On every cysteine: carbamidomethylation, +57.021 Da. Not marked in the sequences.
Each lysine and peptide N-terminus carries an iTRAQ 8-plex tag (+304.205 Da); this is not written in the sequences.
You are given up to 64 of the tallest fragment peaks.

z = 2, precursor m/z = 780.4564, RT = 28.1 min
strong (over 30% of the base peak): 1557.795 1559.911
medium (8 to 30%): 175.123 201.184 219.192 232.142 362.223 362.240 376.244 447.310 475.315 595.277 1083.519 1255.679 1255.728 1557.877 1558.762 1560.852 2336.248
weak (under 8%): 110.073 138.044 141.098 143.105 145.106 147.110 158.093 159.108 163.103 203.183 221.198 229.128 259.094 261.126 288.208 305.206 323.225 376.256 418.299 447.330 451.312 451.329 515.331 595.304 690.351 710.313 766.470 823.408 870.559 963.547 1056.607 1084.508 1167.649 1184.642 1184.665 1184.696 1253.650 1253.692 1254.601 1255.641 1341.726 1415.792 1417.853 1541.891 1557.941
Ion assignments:
* 158.093 = y(1)-NH3
* 229.128 = y(2)-NH3
* 376.244 = b(1)
* 515.331 = y(5)
* 1056.607 = y(10)
* 1167.649 = y(11)-NH3
* 1184.665 = y(11)
* 1559.911 = prec
Best candidate: AQGEILEGLVAR (good)
PTMs: only the fixed ones
Elemental formula: C61[13C]7H118N19[15N]O21
Calculated monoisotopic mass: 1558.8986 Da
Explained intensity: 23%
Cleavages seen: 3 of 11
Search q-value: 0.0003
Measured neutral mass: 1558.898 Da

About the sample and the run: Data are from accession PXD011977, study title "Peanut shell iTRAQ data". Source species: Arachis hypogaea. Recorded for this sample: run type: fraction series; material: shell; extract: high-pH reversed-phase peptide fraction; itraq channels: mixed treatment conditions. The digest was prepared with trypsin. The mass spectrometer was TripleTOF 5600.